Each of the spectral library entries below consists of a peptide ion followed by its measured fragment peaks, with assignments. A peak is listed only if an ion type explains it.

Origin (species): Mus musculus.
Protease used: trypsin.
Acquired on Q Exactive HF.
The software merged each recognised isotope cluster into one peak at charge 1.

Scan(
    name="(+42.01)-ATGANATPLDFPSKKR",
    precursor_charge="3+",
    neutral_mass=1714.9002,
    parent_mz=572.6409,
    productMz=np.array([1087.624,1188.676,615.394,254.113,762.461,1501.808,1373.751,272.124,175.119,1259.707,1444.790,326.171,877.488,159.076,197.092,566.970,186.087,343.159,678.870,439.193,215.102,510.230,243.108,287.134,199.107]),
    intensity=np.array([999,246,188,175,165,142,127,122,103,88,87,79,74,72,65,61,35,34,25,21,19,18,16,16,13]),
    assignment=["y9","y10","y5","b3-H2O","y6","y14","y12","b3","y1","y11","y13","int. PLD","y7","int. TG","b2-H2O","parent-NH3 3+","int. AN","b4","y12-NH3 2+","b5-H2O","b2","b6-H2O","int. GAN","int. NAT","int. TP"]
)
Conf.: 99%

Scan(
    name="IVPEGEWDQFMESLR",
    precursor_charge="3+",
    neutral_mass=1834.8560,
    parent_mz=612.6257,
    productMz=np.array([635.319,782.388,504.278,185.165,413.167,375.236,714.274,173.129,910.447,213.160,227.103,201.124,175.119,1025.474,159.092,1397.619,199.108,284.124,599.248,893.420,1211.556,244.093,446.721,486.268,288.203,812.360,302.114]),
    intensity=np.array([999,827,792,550,470,306,304,302,291,261,250,208,192,182,181,175,153,134,124,116,92,90,66,54,48,44,43]),
    assignment=["y5","y6","y4","a2","int. PEGE","y3","int. PEGEWD","int. SL-CO","y7","b2","int. PE","int. SL","y1","y8","imm(W)","y11","int. PE-CO","int. PEG","int. PEGEW","y7-NH3","y9","int. DQ","y7-H2O 2+","y4-H2O","y2","y13 2+","int. WD"]
)
Conf.: 99%

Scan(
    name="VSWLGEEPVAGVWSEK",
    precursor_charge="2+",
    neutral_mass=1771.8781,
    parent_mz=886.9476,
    productMz=np.array([1287.617,972.513,355.176,159.092,549.266,1400.705,776.393,373.187,705.355,1101.558,397.208,325.187,256.108,363.187,274.119,169.097,276.154,147.113]),
    intensity=np.array([999,799,557,539,270,187,157,120,114,107,51,47,30,28,24,21,20,19]),
    assignment=["y12","y9","b3-H2O","imm(W)","y4","y13","y7","b3","y6","y10","int. EPVA","int. PVAG","int. SW-H2O","y3","int. SW","b2-H2O","y2","y1"]
)
Conf.: 99%

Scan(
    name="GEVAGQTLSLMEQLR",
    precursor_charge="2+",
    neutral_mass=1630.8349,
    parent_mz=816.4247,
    productMz=np.array([1090.593,876.461,1275.675,989.543,286.140,1218.654,676.346,1346.708,789.430,187.071,357.177,545.304,175.119,258.145,242.150,329.182,257.125]),
    intensity=np.array([999,983,835,774,470,316,301,271,247,234,65,56,47,41,40,35,35]),
    assignment=["y9","y7","y11","y8","b3","y10","y5","y12","y6","b2","b4","y4","y1","a3","int. QL","a4","int. AGQ"]
)
Conf.: 99%